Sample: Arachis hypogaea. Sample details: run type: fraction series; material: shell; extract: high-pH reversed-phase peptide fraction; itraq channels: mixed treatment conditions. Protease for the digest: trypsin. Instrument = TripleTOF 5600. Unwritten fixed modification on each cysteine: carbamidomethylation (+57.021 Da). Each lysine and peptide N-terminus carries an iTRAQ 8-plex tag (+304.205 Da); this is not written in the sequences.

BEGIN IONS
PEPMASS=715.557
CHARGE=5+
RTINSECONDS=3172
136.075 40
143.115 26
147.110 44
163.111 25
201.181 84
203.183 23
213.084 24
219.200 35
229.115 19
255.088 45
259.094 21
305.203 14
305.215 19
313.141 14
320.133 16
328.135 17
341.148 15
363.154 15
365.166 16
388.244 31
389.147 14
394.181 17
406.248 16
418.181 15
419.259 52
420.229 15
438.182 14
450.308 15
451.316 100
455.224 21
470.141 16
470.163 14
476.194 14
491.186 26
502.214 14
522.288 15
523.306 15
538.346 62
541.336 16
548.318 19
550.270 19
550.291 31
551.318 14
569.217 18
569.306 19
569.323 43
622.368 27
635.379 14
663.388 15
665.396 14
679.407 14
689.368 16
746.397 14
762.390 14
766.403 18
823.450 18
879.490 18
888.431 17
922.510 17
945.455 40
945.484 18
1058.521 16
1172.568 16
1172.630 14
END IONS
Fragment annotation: 451.316 [y(1) +K] | 622.368 [y(3) +GN] | 879.490 [y(6) +GEA] | 569.323 [b(2) +TY] | 888.431 [b(5) +FGN[+0.9840]] | 945.455 [b(6) +G] | 1058.521 [b(7) +I] | 1172.568 [b(8) +N] | 551.318 [b(2)-H2O] | 541.336 [a(2)] | 136.075 [imm(Y)]
Leading candidate: TYFGN[+0.9840]GINFGDGYVEVLAATQTAGEAGNK (toss-up)